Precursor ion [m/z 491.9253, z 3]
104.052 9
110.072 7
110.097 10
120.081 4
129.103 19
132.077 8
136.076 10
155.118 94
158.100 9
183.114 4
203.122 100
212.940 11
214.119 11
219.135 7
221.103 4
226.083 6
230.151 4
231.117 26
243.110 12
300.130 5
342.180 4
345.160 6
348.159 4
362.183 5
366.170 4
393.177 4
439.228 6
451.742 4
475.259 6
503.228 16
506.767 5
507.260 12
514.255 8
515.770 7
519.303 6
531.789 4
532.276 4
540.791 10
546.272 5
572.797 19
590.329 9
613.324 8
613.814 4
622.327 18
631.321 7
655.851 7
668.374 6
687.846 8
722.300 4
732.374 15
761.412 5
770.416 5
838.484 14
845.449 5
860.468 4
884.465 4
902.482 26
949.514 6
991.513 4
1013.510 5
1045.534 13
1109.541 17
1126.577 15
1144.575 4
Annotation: y2 +TV at 219.135, y3 +M[+15.9949] at 366.170, y4 +H at 503.228, y5 +K at 631.321, y6 +T at 732.374, y7 +L at 845.449, y8 +G at 902.482, y8(2+) at 451.742, y9(2+) +Q at 515.770, y10 +N at 1144.575, y10(2+) at 572.797, y11(2+) +V at 622.327, y12(2+) +M at 687.846, b2 +VM at 231.117, y3-H2O at 348.159, y4-CH4SO at 439.228, y4-H2O(2+) at 243.110, y5-H2O at 613.324, y6-CH4SO at 668.374, y8-CH4SO at 838.484, y8-H2O at 884.465, y9-NH3 at 1013.510, y9-H2O(2+) at 506.767, y9-NH3(2+) at 507.260, y10-H2O at 1126.577, y10-CH4SO(2+) at 540.791, y11-CH4SO(2+) at 590.329, y11-NH3(2+) at 613.814, y12-CH4SO(2+) at 655.851, a2 at 203.122, internal VN at 214.119, internal TK at 230.151, internal NQG at 300.130, internal VNQ at 342.180, internal MVN at 345.160, immonium M at 104.052, immonium H at 110.072
Putative peptide: VMVNQGLTKHM[+15.9949]TV (prob. 99%)
Mods: oxidation on M11
Molecular formula: C62H108N18O19S2
Bonds covered: 11 of 12
Protein match: G2/mitotic-specific cyclin-B1 (CCNB1, P14635)
Residues: 388-400
Species: Homo sapiens
Measured neutral mass: 1472.754 Da
Residues whose order the peaks leave open: T12-V13

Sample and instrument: This sample is of Homo sapiens origin. Experimental condition: extract: MHC class I immunoprecipitated peptides. The workflow contained no protease digestion step. MS/MS acquired on orbitrap.